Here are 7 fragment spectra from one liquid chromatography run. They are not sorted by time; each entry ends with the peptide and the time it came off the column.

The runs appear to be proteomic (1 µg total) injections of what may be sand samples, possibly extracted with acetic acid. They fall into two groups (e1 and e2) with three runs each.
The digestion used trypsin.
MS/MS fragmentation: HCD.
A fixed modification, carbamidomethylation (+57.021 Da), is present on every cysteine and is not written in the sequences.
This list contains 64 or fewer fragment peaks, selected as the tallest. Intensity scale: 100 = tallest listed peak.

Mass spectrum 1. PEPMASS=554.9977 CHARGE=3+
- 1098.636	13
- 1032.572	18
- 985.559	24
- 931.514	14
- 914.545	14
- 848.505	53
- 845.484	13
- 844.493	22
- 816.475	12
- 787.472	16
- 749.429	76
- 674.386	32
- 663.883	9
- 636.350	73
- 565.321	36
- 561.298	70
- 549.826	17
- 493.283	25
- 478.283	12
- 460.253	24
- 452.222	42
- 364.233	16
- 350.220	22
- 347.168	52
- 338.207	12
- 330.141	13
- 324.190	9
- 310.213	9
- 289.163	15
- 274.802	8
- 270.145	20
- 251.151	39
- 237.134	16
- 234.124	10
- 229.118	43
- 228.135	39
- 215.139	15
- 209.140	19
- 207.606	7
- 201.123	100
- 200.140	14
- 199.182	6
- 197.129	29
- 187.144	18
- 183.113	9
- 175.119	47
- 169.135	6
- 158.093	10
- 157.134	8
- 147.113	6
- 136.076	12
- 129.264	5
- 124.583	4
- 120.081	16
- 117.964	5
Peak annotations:
| m/z | ion |
|---|---|
| 136.076 | imm(Y) |
| 158.093 | y1-NH3 |
| 175.119 | y1 |
| 197.129 | a2 |
| 289.163 | y2 |
| 310.213 | a3 |
| 338.207 | b3 |
| 350.220 | int LHV |
| 364.233 | int ILH |
| 452.222 | y3 |
| 493.283 | y8++ |
| 549.826 | y9++ |
| 636.350 | y5 |
| 749.429 | y6 |
| 848.505 | y7 |
| 914.545 | b8 |
| 985.559 | y8 |
| 1098.636 | y9 |
Top candidate: (-17.03)-QLLNILHVIALYNR 0.99
Probably co-isolated: DLISSLTSGLLTIGDR (3+), giving b2 229.118, y3 347.168, y4 460.253, y5 561.298, y6 674.386, y7 787.472, y8 844.493, y10 1032.572
RT (min): 98.0

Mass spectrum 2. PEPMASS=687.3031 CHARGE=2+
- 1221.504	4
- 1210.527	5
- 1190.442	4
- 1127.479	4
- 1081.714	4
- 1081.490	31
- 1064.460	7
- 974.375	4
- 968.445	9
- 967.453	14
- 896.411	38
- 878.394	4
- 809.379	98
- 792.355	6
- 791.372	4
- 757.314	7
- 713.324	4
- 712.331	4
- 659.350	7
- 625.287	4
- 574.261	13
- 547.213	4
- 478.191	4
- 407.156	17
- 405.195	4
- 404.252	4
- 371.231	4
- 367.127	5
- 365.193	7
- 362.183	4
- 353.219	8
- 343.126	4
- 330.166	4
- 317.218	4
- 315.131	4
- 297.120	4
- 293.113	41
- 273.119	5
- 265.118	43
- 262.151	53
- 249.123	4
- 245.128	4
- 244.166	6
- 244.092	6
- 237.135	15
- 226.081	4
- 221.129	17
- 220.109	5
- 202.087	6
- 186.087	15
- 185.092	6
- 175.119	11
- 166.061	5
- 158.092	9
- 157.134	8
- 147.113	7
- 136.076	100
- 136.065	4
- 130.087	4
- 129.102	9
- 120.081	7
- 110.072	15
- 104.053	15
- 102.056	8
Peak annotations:
| m/z | ion |
|---|---|
| 102.056 | imm(E) |
| 120.081 | imm(F) |
| 136.076 | imm(Y) |
| 158.092 | y1-NH3 |
| 175.119 | y1 |
| 185.092 | int SP |
| 186.087 | int NA |
| 221.129 | int FT-CO |
| 226.081 | int EN-H2O |
| 244.092 | int EN |
| 245.128 | y2-NH3 |
| 249.123 | int FT |
| 262.151 | y2 |
| 265.118 | a2 |
| 273.119 | int NAS |
| 293.113 | b2 |
| 297.120 | int ENA-H2O |
| 315.131 | int ENA |
| 405.195 | y7++ |
| 407.156 | b3 |
| 478.191 | b4 |
| 547.213 | b5-H2O |
| 625.287 | y5 |
| 712.331 | y6 |
| 791.372 | y7-H2O |
| 792.355 | y7-NH3 |
| 809.379 | y7 |
| 878.394 | y8-H2O |
| 896.411 | y8 |
| 967.453 | y9 |
| 1064.460 | y10-NH3 |
| 1081.490 | y10 |
| 1210.527 | y11 |
Top candidate: YENASPSFTDSR 0.99
RT (min): 22.9

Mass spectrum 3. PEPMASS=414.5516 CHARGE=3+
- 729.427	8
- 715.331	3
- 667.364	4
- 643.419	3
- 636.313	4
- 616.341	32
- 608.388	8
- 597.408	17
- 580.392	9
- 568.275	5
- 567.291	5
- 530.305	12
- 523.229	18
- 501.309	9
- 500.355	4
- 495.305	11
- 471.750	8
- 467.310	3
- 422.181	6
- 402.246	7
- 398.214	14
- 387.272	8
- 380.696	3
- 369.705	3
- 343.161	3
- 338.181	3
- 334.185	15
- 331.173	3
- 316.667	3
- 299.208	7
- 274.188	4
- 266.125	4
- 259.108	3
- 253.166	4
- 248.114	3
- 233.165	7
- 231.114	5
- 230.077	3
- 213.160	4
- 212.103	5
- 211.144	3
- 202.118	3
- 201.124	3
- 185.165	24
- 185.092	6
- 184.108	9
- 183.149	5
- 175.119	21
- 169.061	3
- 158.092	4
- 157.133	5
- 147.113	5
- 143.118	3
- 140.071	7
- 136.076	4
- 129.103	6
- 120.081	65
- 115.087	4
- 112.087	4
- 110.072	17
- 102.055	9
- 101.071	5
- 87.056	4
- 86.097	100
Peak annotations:
| m/z | ion |
|---|---|
| 86.097 | imm(L/I) |
| 101.071 | imm(Q) |
| 102.055 | a1 |
| 110.072 | imm(H) |
| 112.087 | imm(R-NH3) |
| 120.081 | imm(F) |
| 158.092 | y1-NH3 |
| 169.061 | b2-H2O |
| 175.119 | y1 |
| 266.125 | int HQ |
| 334.185 | y5++ |
| 369.705 | y6++ |
| 398.214 | y7++ |
| 402.246 | y3 |
| 471.750 | y8++ |
| 530.305 | y4 |
| 667.364 | y5 |
Top candidate: EGLFGAHQVQR 0.98
RT (min): 23.5

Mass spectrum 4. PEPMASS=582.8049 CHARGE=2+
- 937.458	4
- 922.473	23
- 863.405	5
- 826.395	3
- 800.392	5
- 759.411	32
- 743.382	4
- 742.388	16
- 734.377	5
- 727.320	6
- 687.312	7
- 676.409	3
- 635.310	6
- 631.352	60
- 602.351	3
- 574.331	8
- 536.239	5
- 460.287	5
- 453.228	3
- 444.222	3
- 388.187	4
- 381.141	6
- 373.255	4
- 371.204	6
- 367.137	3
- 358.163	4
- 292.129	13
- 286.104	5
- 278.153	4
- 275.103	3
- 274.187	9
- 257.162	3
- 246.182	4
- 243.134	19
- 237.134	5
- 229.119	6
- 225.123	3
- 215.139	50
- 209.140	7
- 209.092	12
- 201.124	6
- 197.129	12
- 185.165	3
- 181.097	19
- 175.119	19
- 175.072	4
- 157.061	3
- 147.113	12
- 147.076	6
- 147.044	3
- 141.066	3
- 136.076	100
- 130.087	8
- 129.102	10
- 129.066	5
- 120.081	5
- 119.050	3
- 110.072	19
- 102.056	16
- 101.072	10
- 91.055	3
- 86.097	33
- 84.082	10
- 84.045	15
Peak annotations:
| m/z | ion |
|---|---|
| 84.045 | imm(E-H2O) |
| 86.097 | imm(L/I) |
| 101.072 | imm(Q) |
| 102.056 | a1 |
| 136.076 | imm(Y) |
| 175.119 | y1 |
| 215.139 | a2 |
| 225.123 | b2-H2O |
| 243.134 | b2 |
| 257.162 | y2-NH3 |
| 274.187 | y2 |
| 292.129 | int YQ |
| 371.204 | y7-H2O++ |
| 373.255 | y3 |
| 388.187 | b3-H2O |
| 453.228 | y8-NH3++ |
| 460.287 | y4 |
| 574.331 | y5 |
| 631.352 | y6 |
| 687.312 | b6-H2O |
| 742.388 | y7-NH3 |
| 759.411 | y7 |
| 922.473 | y8 |
Top candidate: ELYQGNSVVR 0.99
RT (min): 23.3

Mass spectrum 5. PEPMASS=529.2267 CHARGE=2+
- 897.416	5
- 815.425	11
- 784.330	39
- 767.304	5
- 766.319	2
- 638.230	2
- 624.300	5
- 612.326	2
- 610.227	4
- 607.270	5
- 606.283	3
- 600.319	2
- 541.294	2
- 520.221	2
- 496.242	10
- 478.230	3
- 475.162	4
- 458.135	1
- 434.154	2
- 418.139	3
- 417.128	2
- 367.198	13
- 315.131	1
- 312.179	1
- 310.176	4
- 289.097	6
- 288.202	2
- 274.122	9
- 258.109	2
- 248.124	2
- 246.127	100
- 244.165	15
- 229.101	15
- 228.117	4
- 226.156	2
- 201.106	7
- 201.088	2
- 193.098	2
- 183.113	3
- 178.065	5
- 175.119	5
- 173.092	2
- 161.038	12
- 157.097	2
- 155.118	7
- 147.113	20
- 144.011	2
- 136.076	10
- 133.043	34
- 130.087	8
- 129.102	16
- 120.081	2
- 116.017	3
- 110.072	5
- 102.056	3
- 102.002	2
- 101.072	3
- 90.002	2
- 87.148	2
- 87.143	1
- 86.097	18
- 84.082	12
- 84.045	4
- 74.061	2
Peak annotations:
| m/z | ion |
|---|---|
| 84.045 | imm(E-H2O) |
| 84.082 | imm(K-NH3) |
| 86.097 | imm(L/I) |
| 101.072 | imm(Q) |
| 102.056 | imm(E) |
| 129.102 | y1-H2O |
| 130.087 | y1-NH3 |
| 133.043 | a1 |
| 136.076 | imm(Y) |
| 147.113 | y1 |
| 246.127 | a2 |
| 258.109 | int QE |
| 274.122 | b2 |
| 289.097 | int CQ |
| 310.176 | y2 |
| 315.131 | int QEG |
| 367.198 | y3 |
| 418.139 | int CQE |
| 434.154 | b3 |
| 475.162 | int CQEG |
| 478.230 | y4-H2O |
| 496.242 | y4 |
| 520.221 | p-H2O++ |
| 606.283 | y5-H2O |
| 607.270 | y5-NH3 |
| 624.300 | y5 |
| 766.319 | y6-H2O |
| 767.304 | y6-NH3 |
| 784.330 | y6 |
| 897.416 | y7 |
Top candidate: CICQEGYK 0.99
RT (min): 12.9

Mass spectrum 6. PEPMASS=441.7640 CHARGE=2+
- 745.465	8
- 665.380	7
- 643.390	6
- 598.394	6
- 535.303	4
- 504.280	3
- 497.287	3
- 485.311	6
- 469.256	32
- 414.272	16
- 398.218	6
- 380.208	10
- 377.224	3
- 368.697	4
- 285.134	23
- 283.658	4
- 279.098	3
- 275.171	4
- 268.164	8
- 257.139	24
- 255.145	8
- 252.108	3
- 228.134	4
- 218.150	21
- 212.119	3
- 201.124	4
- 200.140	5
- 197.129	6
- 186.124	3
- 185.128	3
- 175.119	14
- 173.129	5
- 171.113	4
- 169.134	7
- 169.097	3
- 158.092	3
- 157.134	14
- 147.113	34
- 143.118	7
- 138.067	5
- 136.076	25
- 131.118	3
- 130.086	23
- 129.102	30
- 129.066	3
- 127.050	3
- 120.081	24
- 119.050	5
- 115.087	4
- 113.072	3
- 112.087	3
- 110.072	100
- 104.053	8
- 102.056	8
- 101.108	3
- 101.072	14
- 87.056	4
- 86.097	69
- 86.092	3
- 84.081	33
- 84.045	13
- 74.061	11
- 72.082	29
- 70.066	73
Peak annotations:
| m/z | ion |
|---|---|
| 70.066 | imm(P) |
| 72.082 | imm(V) |
| 84.081 | imm(K-NH3) |
| 86.097 | imm(L/I) |
| 101.108 | imm(K) |
| 110.072 | imm(H) |
| 120.081 | imm(F) |
| 129.102 | y1-H2O |
| 130.086 | y1-NH3 |
| 143.118 | int VA-CO |
| 147.113 | y1 |
| 157.134 | int LA-CO |
| 169.097 | int AP |
| 169.134 | int PV-CO |
| 171.113 | int VA |
| 185.128 | int LA |
| 197.129 | int PV |
| 200.140 | y2-H2O |
| 201.124 | y2-NH3 |
| 218.150 | y2 |
| 257.139 | a2 |
| 268.164 | int APV |
| 283.658 | b5++ |
| 285.134 | b2 |
| 380.208 | b3-H2O |
| 398.218 | b3 |
| 414.272 | y4 |
| 469.256 | b4 |
| 485.311 | y5 |
| 598.394 | y6 |
| 665.380 | b6 |
| 745.465 | y7 |
Top candidate: HFLAPVAK 0.99
RT (min): 17.1

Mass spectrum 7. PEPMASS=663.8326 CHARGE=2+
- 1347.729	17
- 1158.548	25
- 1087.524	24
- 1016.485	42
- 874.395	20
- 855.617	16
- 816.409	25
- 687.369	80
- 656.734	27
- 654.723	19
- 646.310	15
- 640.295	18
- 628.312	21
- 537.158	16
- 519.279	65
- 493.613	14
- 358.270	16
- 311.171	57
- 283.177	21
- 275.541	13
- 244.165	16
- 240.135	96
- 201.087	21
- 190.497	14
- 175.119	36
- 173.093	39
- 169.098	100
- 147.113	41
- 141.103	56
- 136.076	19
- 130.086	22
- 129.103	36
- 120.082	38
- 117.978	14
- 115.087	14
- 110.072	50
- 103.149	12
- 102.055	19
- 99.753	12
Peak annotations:
| m/z | ion |
|---|---|
| 102.055 | imm(E) |
| 129.103 | y1-H2O |
| 130.086 | y1-NH3 |
| 141.103 | a2 |
| 147.113 | y1 |
| 169.098 | b2 |
| 173.093 | int AE-CO |
| 201.087 | int AE |
| 240.135 | b3 |
| 283.177 | a4 |
| 311.171 | b4 |
| 519.279 | y5 |
| 628.312 | y13++ |
| 640.295 | b7 |
| 687.369 | y7 |
| 816.409 | y8 |
| 1016.485 | y10 |
| 1087.524 | y11 |
Top candidate: APAAAEEPAPSTSK 0.99
RT (min): 10.8